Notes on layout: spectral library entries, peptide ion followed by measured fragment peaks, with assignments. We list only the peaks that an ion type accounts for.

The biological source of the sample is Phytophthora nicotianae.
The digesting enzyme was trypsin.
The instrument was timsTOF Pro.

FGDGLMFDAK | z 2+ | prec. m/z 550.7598
286.142	3	internal-DGL
320.128	4	b3+
333.180	2	y3+
343.161	1	internal-GDGL
377.149	6	b4+
462.239	19	y4-H2O+
472.216	2	b5-H2O+
480.252	22	y4+
490.231	2	b5+
611.288	44	y5+
621.275	2	b6+
724.372	26	y6+
781.394	45	y7+
865.366	2	b8-H2O+
878.414	4	y8-H2O+
883.369	2	b8+
896.422	66	y8+
935.435	9	y9-H2O+
953.444	100	y9+
1100.512	16	precursor+
Match confidence: 99%

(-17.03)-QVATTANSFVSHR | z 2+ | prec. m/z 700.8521
312.178	1	y2+
355.199	1	a4+
383.197	1	b4+
399.215	4	y3+
448.223	3	internal-NSFV
466.232	5	b5-H2O+
484.242	1	b5+
498.280	3	y4+
537.269	4	b6-H2O+
555.282	1	b6+
645.347	6	y5+
691.847	3	precursor-H2O++
732.380	7	y6+
738.348	2	b8-H2O+
756.353	3	b8+
829.406	2	y7-NH3+
846.425	14	y7+
885.410	2	b9-H2O+
900.436	1	y8-NH3+
917.464	11	y8+
1018.511	13	y9+
1119.568	7	y10+
1172.592	1	y11-H2O+
1190.611	4	y11+
1400.698	100	precursor+
Match confidence: 99%

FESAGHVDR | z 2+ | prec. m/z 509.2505
249.125	10	a2+
277.118	2	b2+
290.148	2	y2+
364.151	2	b3+
389.221	3	y3+
426.703	4	y8-H2O++
526.271	4	y4+
583.297	32	y5+
601.272	2	a6+
629.265	5	b6+
654.334	24	y6+
723.365	3	y7-H2O+
741.367	100	y7+
852.407	3	y8-H2O+
870.404	23	y8+
1017.476	100	precursor+
Match confidence: 90%

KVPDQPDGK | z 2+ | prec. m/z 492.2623
416.220	6	y4+
527.249	4	y5-NH3+
544.273	2	y5+
553.230	3	internal-PDQPD
568.313	1	b5+
659.299	2	y6+
738.344	7	y7-H2O+
739.331	1	y7-NH3+
756.356	100	y7+
780.387	5	b7+
855.422	7	y8+
983.520	43	precursor+
Match confidence: 99%

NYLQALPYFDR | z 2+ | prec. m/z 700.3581
391.199	22	b3+
590.296	15	b5+
680.310	7	y5-NH3+
697.332	100	y5+
810.420	49	y6+
881.456	78	y7+
1009.515	58	y8+
1122.599	37	y9+
1285.653	14	y10+
Match confidence: 99%